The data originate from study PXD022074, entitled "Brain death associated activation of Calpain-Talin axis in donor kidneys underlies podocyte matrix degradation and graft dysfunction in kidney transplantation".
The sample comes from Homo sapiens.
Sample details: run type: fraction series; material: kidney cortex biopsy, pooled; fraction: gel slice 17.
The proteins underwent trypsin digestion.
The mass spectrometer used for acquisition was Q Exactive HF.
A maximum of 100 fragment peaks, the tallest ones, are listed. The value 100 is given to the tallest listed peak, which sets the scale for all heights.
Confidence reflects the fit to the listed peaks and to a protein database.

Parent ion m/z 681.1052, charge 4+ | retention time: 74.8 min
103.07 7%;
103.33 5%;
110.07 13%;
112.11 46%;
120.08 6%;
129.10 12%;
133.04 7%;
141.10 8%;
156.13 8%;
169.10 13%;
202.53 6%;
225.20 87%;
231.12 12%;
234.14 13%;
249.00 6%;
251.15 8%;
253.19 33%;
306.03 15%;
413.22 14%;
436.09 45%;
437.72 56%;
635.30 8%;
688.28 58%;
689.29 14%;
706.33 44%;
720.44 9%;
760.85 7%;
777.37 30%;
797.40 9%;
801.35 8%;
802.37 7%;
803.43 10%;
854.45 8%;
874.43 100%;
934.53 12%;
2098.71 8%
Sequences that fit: {"(+26)-LIC(cam)C(cam)DILDVLDKHLIPAANTGESK": "40%", "something unlisted": "60%"}
Peak labels: 110.07 imm(H) | 112.11 a(1) | 129.10 y(1)-H2O | 133.04 imm(C(cam)) | 141.10 int. PA-CO | 169.10 int. PA | 225.20 a(2) | 234.14 y(2) | 251.15 int. HL | 253.19 b(2) | 413.22 b(3) | 436.09 int. C(cam)C(cam)D | 437.72 y(9)^2 | 635.30 y(6) | 688.28 b(5) | 706.33 y(7) | 777.37 y(8) | 801.35 b(6) | 874.43 y(9)